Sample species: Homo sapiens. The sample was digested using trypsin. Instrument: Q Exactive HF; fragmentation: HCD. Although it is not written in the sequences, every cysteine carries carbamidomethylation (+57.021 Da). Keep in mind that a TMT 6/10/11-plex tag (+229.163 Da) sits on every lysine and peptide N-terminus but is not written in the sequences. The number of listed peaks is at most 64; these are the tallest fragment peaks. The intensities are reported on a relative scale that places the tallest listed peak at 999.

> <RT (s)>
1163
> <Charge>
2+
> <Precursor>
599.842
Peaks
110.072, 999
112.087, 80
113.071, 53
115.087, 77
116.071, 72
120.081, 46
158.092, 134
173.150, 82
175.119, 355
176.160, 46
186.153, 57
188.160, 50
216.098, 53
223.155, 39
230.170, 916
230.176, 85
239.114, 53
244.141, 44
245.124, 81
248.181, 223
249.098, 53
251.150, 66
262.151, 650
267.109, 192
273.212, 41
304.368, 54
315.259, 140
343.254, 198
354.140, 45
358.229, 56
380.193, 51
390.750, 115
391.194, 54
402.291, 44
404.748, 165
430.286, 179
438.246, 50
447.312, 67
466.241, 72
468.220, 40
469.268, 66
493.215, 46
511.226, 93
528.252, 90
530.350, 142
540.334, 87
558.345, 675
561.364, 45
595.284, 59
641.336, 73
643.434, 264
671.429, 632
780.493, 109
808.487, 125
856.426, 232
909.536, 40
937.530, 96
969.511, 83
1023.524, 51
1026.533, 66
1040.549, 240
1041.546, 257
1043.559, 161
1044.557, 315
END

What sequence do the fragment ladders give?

With a charge of 2+, the precursor at m/z 599.842 amounts to 1197.669 Da as a neutral molecule.

Here is the y series, read from the C-terminus and starting from water plus a proton (19.018):
y1 175.119: +156.101 = R
y2 262.151: +87.032 = S
y3 391.194: +129.043 = E
y4 528.252: +137.058 = H
y5 641.336: +113.084 = L/I
y7 856.426: +215.090 = tentatively N + T, or Q + S, order unknown
What is left from the last y ion to MH+: 342.25 = L/I with the terminal +229.16

b ions in order from the N-terminus, measured from a proton (1.007):
b1 343.254: +342.247 = L/I with the terminal +229.16
b2 430.286: +87.032 = S
b3 558.345: +128.059 = Q
b4 671.429: +113.084 = L/I
b5 808.487: +137.058 = H
b6 937.530: +129.043 = E
Last b -> MH+ - H2O (whole peptide): 243.14 = tentatively R + S, order unknown

Match = LSQLHESR, mass (calc.) = 1197.667 Da. Caveat: nothing in these steps tells L from I.

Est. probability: 99%
Fragment assignments: 110.07 imm. H | 112.09 imm. R-NH3 | 158.09 y1-NH3+ | 175.12 y1+ | 216.10 int SQ | 223.16 int LH-CO | 230.17 intact tag | 239.11 int HE-CO | 244.14 y2-H2O+ | 245.12 y2-NH3+ | 249.10 int HE-H2O | 251.15 int LH | 262.15 y2+ | 267.11 int HE | 315.26 a1+ | 343.25 b1+ | 354.14 int HES | 380.19 int LHE | 391.19 y3+ | 402.29 a2+ | 404.75 b5++ | 430.29 b2+ | 466.24 int SQLH | 469.27 b6++ | 511.23 y4-NH3+ | 528.25 y4+ | 530.35 a3+ | 540.33 b3-H2O+ | 558.35 b3+ | 641.34 y5+ | 643.43 a4+ | 671.43 b4+ | 780.49 a5+ | 808.49 b5+ | 856.43 y7+ | 909.54 a6+ | 937.53 b6+